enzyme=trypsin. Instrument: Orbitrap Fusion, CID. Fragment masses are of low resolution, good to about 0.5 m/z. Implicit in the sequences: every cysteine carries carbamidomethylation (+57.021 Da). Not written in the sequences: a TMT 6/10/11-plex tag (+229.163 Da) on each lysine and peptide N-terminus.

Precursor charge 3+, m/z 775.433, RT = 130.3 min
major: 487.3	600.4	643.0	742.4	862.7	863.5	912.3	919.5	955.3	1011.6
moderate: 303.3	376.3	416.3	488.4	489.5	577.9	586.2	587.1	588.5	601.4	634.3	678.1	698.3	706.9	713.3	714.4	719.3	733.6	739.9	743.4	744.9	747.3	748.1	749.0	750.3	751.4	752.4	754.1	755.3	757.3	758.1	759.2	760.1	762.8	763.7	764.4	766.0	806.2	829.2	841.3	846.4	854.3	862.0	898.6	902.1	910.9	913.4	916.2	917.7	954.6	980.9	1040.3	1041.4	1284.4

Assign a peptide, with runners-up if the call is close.
QLETQNNNLQAQILALQR
Assignment confidence: 0.99

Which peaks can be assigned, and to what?
862.7 y15++ or b13++; 919.5 b14++; 643.0 b9++; 487.3 y4; 600.4 y5 or b3; 742.4 b11++; 912.3 y8; 955.3 b15++; 1011.6 b16++; 416.3 y3; 713.3 y6; 841.3 y7; 806.2 b12++; 829.2 b5; 913.4 y8 isotope; 714.4 y6 isotope; 706.9 b10++; 303.3 y2; 488.4 y4 isotope; 1284.4 b9

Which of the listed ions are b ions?
b5, b9, b10, b11, b12, b14, b15 and b16.

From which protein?
Girdin (CCDC88A, Q3V6T2), residues 1071 to 1088.

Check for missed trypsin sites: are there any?
No missed cleavages.

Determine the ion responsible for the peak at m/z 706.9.
The signal at m/z 706.9 corresponds to b10++, namely the first 10 residues (QLETQNNNLQ), charge 2+.